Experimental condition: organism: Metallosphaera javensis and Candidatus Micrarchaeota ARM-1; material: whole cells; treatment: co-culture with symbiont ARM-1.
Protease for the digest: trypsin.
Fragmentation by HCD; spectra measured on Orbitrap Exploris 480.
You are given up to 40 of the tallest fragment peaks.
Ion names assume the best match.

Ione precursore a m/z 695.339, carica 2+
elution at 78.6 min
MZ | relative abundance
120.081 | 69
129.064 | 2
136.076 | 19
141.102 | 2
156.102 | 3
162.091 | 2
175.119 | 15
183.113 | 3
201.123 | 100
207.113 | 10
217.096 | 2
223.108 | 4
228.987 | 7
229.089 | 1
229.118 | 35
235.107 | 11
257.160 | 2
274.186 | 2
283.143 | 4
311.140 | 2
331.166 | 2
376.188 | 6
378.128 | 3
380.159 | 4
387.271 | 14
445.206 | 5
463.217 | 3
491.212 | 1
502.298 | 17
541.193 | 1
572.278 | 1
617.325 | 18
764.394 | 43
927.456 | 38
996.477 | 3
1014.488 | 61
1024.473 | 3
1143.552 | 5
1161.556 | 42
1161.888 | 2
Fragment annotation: 175.119 [y(1) +R] | 274.186 [y(2) +V] | 387.271 [y(3) +L] | 502.298 [y(4) +D] | 617.325 [y(5) +D] | 764.394 [y(6) +F] | 927.456 [y(7) +Y] | 1014.488 [y(8) +S] | 1161.556 [y(9) +F] | 229.118 [b(2) +DI] | 376.188 [b(3) +F] | 463.217 [b(4) +S] | 257.160 [y(2)-NH3] | 996.477 [y(8)-H2O] | 1143.552 [y(9)-H2O] | 572.278 [y(9)-H2O²⁺] | 445.206 [b(4)-H2O] | 201.123 [a(2)] | 207.113 [int FS-CO] | 217.096 [int FS-H2O] | 235.107 [int FS] | 283.143 [int YF-CO] | 311.140 [int YF] | 378.128 [int FDD] | 491.212 [int FDDL] | 541.193 [int YFDD] | 120.081 [Imm-F] | 136.076 [Imm-Y]
Matches:
1. DIFSYFDDLVR, probability 99%
Chemical formula: C65H92N14O20
Monoisotopic mass: 1388.6612 Da
Backbone bonds with an ion: 9 of 10
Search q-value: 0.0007
Observed mass: 1388.663 Da